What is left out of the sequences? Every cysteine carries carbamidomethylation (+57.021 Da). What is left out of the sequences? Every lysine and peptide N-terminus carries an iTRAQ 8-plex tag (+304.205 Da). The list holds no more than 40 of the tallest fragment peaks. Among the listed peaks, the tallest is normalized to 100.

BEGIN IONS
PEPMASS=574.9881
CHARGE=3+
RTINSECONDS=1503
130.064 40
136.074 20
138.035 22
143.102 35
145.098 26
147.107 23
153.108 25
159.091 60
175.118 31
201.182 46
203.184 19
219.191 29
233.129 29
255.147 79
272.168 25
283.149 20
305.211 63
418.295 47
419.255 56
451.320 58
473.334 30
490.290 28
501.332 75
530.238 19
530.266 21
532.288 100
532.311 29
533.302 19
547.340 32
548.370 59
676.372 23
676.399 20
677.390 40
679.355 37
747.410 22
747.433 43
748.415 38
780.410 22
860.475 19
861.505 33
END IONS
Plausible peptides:
- PVLGGNTTFPYPR (99%)
Error: +1.0 ppm | Bonds covered: 6 of 12 | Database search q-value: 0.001
Peak labels: 175.118 (y(1)), 272.168 (y(2)), 532.288 (y(4)), 679.355 (y(5)), 780.410 (y(6)), 501.332 (b(2)), 255.147 (y(2)-NH3), 473.334 (a(2)), 136.074 (immonium Y), 305.211 (whole tag)

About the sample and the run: Organism of origin: Arachis hypogaea. Recorded for this sample: run type: fraction series; material: shell; extract: high-pH reversed-phase peptide fraction; itraq channels: mixed treatment conditions. The digesting enzyme was trypsin. Recorded on TripleTOF 5600.